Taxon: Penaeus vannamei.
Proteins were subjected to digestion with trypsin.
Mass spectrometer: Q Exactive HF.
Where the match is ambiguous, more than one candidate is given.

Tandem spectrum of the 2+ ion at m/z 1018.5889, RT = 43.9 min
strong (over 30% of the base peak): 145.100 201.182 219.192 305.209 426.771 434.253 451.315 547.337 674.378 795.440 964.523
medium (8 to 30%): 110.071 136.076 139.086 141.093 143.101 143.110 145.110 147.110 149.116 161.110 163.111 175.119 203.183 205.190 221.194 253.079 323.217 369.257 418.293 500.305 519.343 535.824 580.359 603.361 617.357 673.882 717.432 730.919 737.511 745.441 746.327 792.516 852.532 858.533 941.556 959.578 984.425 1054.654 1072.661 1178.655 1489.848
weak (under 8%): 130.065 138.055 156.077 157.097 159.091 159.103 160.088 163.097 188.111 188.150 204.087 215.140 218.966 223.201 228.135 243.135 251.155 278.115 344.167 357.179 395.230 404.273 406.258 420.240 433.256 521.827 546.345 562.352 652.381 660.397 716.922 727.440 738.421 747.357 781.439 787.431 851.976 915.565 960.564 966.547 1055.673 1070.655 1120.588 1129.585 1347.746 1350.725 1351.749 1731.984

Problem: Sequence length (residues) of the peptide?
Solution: Its length is 13 residues.

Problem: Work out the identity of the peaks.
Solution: 406.258 (a1+), 434.253 (b1+), 451.315 (y1+), 519.343 (a2+), 547.337 (b2+), 562.352 (y2-H2O+), 580.359 (y2+), 727.440 (b4-H2O+), 738.421 (y4+), 745.441 (b4+), 858.533 (b5+), 941.556 (b6-H2O+), 959.578 (b6+), 964.523 (y6+), 1054.654 (b7-H2O+), 1072.661 (b7+), 1178.655 (y8+), 1489.848 (y11+)

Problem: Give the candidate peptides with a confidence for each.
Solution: (itraq8)-ELPTITIPESAEK(itraq8)
Probability: 99%

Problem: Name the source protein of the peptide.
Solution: Beta-ureidopropionase (C7M84_019302, A0A3R7PE77), residues 32 to 44.

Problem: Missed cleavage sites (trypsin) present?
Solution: No, none.

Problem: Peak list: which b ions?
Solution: b1, b2, b4, b5, b6 and b7.